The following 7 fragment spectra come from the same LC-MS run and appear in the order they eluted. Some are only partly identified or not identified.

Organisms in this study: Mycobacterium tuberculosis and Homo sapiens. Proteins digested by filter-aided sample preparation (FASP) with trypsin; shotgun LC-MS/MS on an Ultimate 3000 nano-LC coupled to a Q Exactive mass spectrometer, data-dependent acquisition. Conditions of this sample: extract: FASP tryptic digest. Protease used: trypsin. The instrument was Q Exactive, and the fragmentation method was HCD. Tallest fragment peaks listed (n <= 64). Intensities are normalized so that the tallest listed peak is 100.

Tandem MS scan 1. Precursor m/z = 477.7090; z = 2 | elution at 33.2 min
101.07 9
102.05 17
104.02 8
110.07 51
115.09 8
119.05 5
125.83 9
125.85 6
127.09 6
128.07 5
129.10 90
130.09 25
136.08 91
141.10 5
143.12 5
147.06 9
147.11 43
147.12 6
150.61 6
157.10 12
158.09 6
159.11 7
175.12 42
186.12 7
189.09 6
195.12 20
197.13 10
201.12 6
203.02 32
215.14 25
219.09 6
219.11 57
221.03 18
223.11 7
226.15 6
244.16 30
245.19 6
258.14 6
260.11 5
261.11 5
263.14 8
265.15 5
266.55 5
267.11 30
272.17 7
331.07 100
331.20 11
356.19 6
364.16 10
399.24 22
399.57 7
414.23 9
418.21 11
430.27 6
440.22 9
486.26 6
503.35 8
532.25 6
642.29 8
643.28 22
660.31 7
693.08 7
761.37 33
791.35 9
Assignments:
147.11 y1 +K
244.16 y2 +P
418.21 y3 +C(+71.04)
660.31 y5 +QN
791.35 y6 +M
129.10 y1-H2O
130.09 y1-NH3
226.15 y2-H2O
643.28 y5-NH3
267.11 a2
101.07 Q immonium
136.08 Y immonium
Suggested sequence: YMQNC(+71.04)PK
Estimated confidence: high, 90%

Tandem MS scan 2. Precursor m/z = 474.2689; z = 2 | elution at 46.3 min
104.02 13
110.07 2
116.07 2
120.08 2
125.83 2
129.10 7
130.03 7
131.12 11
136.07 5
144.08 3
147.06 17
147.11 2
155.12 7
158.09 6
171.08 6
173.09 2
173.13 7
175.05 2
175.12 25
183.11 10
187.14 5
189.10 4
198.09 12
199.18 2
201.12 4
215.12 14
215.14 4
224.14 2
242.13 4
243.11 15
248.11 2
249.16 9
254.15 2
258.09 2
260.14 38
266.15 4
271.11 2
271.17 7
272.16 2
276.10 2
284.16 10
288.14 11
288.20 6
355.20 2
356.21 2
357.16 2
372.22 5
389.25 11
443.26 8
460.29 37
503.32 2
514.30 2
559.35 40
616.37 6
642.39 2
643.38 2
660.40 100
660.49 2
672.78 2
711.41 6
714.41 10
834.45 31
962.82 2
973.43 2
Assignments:
175.12 y1 +R
288.20 y2 +L
460.29 y4 +TA
834.45 y8
201.12 b2 +IS
272.16 b3 +A
158.09 y1-NH3
271.17 y2-NH3
443.26 y4-NH3
183.11 b2-H2O
254.15 b3-H2O
173.13 a2
258.09 CTA-H2O internal
276.10 CTA internal
288.14 AIC internal
Suggested sequence: ISAICTALR
Estimated confidence: high, 95%

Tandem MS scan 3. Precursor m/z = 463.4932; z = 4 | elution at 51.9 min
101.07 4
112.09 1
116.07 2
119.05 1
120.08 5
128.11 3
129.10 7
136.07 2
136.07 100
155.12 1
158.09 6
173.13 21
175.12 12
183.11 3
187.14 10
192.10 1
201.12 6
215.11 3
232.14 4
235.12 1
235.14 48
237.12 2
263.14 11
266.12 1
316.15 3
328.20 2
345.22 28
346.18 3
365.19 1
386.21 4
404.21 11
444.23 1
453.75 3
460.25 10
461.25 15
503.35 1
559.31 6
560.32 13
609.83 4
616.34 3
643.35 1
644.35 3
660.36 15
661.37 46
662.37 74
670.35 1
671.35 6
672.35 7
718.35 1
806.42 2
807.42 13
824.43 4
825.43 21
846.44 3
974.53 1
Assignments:
175.12 y1 +R
846.44 y7
974.53 y8 +K
609.83 y10²⁺ +PF
718.35 y12²⁺ +NC
201.12 b2 +TV
158.09 y1-NH3
183.11 b2-H2O
173.13 a2
101.07 Q immonium
112.09 R-NH3 immonium
120.08 F immonium
Suggested sequence: TVTINCPFKTENAQKR via the M+1 peak
Estimated confidence: high, 90%

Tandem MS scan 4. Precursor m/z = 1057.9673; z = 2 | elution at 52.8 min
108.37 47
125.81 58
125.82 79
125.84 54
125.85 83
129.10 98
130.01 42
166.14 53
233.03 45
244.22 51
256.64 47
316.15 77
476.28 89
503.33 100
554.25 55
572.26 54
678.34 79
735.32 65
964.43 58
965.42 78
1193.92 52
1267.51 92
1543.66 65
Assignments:
476.28 y4
678.34 y6 +SN(+0.98)
965.42 y9 +GDD
1267.51 y12 +CQA
1543.66 y14 +YL
316.15 b3 +LSD
572.26 b6 +AGQ
735.32 b7 +Y
129.10 y1-H2O
554.25 b6-H2O
Suggested sequence: LSDAGQYLCQAGDDSN(+0.98)SNKK
Estimated confidence: high, 90%

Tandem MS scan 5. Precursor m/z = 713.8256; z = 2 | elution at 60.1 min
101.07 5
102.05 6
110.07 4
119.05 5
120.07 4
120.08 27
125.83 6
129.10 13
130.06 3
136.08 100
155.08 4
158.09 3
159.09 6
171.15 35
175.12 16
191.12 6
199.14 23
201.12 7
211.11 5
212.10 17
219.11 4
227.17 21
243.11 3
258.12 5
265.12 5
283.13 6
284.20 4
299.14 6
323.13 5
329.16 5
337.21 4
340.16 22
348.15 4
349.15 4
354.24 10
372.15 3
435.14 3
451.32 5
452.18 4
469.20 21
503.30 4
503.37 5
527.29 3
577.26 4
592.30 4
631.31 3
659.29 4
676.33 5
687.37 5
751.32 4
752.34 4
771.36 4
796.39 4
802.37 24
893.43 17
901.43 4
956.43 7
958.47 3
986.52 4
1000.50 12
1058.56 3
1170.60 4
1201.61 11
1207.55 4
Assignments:
120.07 y1 +T
283.13 y2 +Y
751.32 y6
199.14 b2 +VV
676.33 b6
102.05 y1-H2O
265.12 y2-H2O
171.15 a2
340.16 PNQ internal
372.15 NQE internal
469.20 PNQE internal
101.07 Q immonium
120.08 F immonium
136.08 Y immonium
Suggested sequence: VVESNFPNQEYT
Estimated confidence: moderate, 65%

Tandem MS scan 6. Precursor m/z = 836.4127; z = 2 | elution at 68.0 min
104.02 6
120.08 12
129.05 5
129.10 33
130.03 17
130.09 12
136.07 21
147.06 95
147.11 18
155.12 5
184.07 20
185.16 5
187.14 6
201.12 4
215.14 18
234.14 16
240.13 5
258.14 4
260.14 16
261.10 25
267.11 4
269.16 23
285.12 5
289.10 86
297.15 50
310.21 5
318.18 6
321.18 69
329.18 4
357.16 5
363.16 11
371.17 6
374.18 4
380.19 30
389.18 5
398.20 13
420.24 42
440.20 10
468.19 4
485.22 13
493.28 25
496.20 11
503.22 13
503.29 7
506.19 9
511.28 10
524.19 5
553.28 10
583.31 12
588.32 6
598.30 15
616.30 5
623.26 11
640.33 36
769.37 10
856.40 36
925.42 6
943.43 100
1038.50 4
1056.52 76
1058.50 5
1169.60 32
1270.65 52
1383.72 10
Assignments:
147.11 y1 +K
234.14 y2 +S
321.18 y3 +S
420.24 y4 +V
583.31 y5 +Y
640.33 y6 +G
769.37 y7 +E
856.40 y8 +S
943.43 y9 +S
1056.52 y10 +I
1169.60 y11 +L
1270.65 y12 +T
1383.72 y13 +I
289.10 b3 +GGC(+71.04)
503.22 b5 +IT
129.10 y1-H2O
130.09 y1-NH3
925.42 y9-H2O
485.22 b5-H2O
598.30 b6-H2O
261.10 a3
187.14 IT-CO internal
201.12 IS internal
215.14 IT internal
371.17 C(+71.04)IT-H2O internal
389.18 C(+71.04)IT internal
136.07 Y immonium
Suggested sequence: GGC(+71.04)ITLISSEGYVSSK
Estimated confidence: moderate, 70%

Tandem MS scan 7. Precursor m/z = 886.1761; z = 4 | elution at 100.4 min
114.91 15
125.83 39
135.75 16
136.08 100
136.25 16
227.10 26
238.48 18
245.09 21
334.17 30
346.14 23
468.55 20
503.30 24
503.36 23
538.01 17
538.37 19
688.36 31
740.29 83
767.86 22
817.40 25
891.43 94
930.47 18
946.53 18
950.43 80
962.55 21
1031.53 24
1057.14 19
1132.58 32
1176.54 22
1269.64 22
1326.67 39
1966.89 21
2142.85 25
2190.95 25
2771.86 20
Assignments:
688.36 y7
817.40 y8 +E
930.47 y9 +L
1031.53 y10 +T
1132.58 y11 +T
950.43 b8
1176.54 b10 +PE
767.86 b13²⁺ +MNL
Suggested sequence: AMTVDREFPEMNLESVTPM(+15.99)TLTTLEGGNLEAK via the M+1 peak
Estimated confidence: low, 55%
Alternatives: AMTVDREFPEM(+15.99)NLESVTPMTLTTLEGGNLEAK via the M+1 peak - very low, 30%
The doubt is over which residue is modified.